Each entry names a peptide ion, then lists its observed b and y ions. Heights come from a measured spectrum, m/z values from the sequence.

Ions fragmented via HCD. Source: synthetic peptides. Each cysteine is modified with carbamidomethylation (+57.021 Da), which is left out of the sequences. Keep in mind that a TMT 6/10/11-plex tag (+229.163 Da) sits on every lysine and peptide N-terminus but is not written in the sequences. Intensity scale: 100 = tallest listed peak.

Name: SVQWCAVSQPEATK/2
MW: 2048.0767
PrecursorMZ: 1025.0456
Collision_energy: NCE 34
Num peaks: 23
317.202 45 b1
376.276 36 y1
416.271 42 b2
477.323 28 y2
544.329 72 b3
548.361 34 y3
677.403 5 y4
730.409 27 b4
774.456 100 y5
890.439 38 b5
902.514 7 y6
961.476 42 b6
989.547 33 y7
1060.545 31 b7
1088.615 10 y8
1147.577 17 b8
1159.652 10 y9
1275.635 13 b9
1319.683 10 y10
1501.731 2 b11
1505.762 4 y11
1572.768 1 b12
1633.821 2 y12

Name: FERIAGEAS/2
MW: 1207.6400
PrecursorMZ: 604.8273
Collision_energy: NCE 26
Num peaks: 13
106.050 5 y1
177.087 16 y2
363.151 3 y4
377.239 6 b1
388.237 7 b4^2+
423.755 9 b5^2+
452.266 6 b6^2+
506.281 14 b2
516.787 100 b7^2+
552.306 91 b8^2+
703.373 15 y7
832.416 7 y8
1032.568 8 b7

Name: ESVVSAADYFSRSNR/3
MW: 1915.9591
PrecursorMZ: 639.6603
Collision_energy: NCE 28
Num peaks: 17
175.119 25 y1
289.162 3 y2
359.213 7 b1
376.194 5 y3
383.701 2 y6^2+
446.245 5 b2
465.233 100 y7^2+
522.747 3 y8^2+
545.313 13 b3
637.300 2 y11^2+
644.382 13 b4
686.834 2 y12^2+
731.414 8 b5
771.393 3 b12^2+
779.884 5 y14^2+
802.451 5 b6
988.515 22 b8

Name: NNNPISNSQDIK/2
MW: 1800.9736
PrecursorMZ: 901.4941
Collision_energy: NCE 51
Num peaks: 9
344.213 100 b1
376.276 46 y1
458.256 70 b2
489.360 30 y2
572.299 69 b3
604.387 5 y3
669.352 16 b4
782.436 2 b5
819.477 1 y5

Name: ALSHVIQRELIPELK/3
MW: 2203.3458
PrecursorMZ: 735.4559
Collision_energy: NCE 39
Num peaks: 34
301.207 34 b1
319.695 20 b4^2+
358.231 12 y4^2+
369.229 17 b5^2+
376.276 70 y1
414.291 19 b2
425.771 6 b6^2+
489.360 35 y2
489.800 8 b7^2+
501.323 18 b3
567.851 12 b8^2+
613.887 3 y8^2+
618.402 17 y3
632.372 18 b9^2+
638.382 23 b4
677.916 3 y9^2+
688.914 28 b10^2+
715.455 100 y4
734.458 5 y10^2+
737.451 17 b5
745.456 24 b11^2+
783.993 4 y11^2+
793.983 2 b12^2+
828.539 9 y5
850.535 10 b6
852.522 6 y12^2+
858.504 13 b13^2+
896.038 9 y13^2+
915.046 3 b14^2+
941.623 4 y6
952.580 8 y14^2+
978.593 3 b7
1070.666 4 y7
1489.905 4 b11

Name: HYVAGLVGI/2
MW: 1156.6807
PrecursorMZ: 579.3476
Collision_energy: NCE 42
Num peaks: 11
132.102 12 y1
189.123 19 y2
288.192 3 y3
350.703 22 b4^2+
367.229 64 b1
379.213 26 b5^2+
530.292 77 b2
629.361 33 b3
700.398 27 b4
757.419 100 b5
870.503 15 b6

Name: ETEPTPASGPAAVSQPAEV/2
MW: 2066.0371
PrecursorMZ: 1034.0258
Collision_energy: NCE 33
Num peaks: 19
247.129 11 y2
318.166 7 y3
359.213 6 b1
415.219 100 y4
460.260 5 b2
543.277 2 y5
589.303 33 b3
630.309 2 y6
686.356 5 b4
787.404 58 b5
955.493 28 b7
1042.525 22 b8
1099.547 23 b9
1267.637 13 b11
1280.648 2 y14
1338.674 21 b12
1437.742 16 b13
1524.774 6 b14
1652.833 10 b15

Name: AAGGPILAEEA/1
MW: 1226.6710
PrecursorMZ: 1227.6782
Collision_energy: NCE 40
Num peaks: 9
301.207 66 b1
372.244 37 b2
429.266 46 b3
486.287 100 b4
583.340 27 b5
696.424 33 b6
809.508 12 b7
880.545 3 b8
1009.588 2 b9

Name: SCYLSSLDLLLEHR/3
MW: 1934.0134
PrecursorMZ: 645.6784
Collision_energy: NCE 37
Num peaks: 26
175.119 30 y1
277.656 4 y4^2+
312.178 52 y2
317.202 4 b1
390.740 3 y6^2+
441.220 30 y3
448.253 3 y7^2+
477.233 56 b2
504.795 2 y8^2+
548.311 1 y9^2+
554.305 67 y4
640.296 100 b3
667.389 55 y5
753.380 53 b4
780.473 41 y6
840.412 33 b5
895.500 61 y7
927.444 28 b6
1008.584 13 y8
1040.528 2 b7
1095.616 14 y9
1155.555 47 b8
1182.648 21 y10
1268.639 6 b9
1295.732 1 y11
1381.724 2 b10

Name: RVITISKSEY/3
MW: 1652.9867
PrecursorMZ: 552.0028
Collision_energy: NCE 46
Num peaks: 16
182.081 55 y1
193.639 100 b1^2+
243.174 18 b2^2+
299.716 17 b3^2+
350.239 37 b4^2+
386.271 91 b1
406.781 11 b5^2+
485.340 26 b2
598.424 25 b3
699.471 55 b4
755.414 49 y4
812.556 20 b5
842.446 67 y5
899.588 60 b6
955.530 17 y6
1056.578 10 y7